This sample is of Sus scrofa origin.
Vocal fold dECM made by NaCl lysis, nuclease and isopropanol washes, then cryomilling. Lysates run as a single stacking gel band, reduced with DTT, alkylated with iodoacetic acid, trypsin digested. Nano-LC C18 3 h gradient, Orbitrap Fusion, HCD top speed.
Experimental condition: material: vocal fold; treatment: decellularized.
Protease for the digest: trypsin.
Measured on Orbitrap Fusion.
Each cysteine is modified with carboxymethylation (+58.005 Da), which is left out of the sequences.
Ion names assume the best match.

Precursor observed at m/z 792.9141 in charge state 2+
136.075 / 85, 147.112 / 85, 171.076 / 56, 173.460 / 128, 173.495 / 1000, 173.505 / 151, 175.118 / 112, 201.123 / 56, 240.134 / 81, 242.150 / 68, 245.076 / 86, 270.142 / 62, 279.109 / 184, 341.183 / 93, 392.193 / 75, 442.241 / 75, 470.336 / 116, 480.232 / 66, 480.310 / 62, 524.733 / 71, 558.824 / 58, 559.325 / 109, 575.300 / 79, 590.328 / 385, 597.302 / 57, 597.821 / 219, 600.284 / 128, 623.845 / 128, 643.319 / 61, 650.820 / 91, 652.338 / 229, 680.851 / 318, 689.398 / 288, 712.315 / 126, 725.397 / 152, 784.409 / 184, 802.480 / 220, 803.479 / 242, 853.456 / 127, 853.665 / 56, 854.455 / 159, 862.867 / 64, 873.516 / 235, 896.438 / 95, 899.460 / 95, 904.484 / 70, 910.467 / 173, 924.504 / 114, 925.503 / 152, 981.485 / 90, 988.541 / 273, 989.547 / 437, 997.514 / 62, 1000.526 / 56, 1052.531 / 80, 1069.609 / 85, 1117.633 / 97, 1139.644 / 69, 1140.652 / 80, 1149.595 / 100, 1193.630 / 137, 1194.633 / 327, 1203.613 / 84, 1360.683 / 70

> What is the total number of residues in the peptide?
14 residues.

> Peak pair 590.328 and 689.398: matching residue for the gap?
Measured gap 99.070 versus residue mass 99.068: a match to valine (V).

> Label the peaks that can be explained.
y1 +R 175.118, y5 590.328, y6 +V 689.398, y7 +L 802.480, y8 +A 873.516, y9 +D 988.541, y10++ +K 558.824, y12++ +DE 680.851, b6 712.315, b8 +AL 896.438, p-NH3++ 784.409

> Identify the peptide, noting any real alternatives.
#1 [-17.0265]-QLDEKDALVSQLSR (confidence 99%)